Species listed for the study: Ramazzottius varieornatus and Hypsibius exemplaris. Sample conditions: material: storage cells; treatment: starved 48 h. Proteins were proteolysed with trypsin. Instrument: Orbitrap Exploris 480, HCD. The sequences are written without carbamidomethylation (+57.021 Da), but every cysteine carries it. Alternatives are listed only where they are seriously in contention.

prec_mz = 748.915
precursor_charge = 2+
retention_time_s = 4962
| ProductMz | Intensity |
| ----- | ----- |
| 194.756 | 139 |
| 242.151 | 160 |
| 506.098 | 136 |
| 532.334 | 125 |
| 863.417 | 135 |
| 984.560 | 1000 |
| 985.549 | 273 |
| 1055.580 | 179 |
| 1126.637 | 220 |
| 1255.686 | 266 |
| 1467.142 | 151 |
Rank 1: LQEAAPANVAPLFR - 0.90
Elemental formula: C68H109N19O19
Share of listed intensity explained: 70%
Organism: Hypsibius exemplaris
Peaks accounted for: 242.151 = b2 | 532.334 = y4 | 984.560 = y9 | 1055.580 = y10 | 1126.637 = y11 | 1255.686 = y12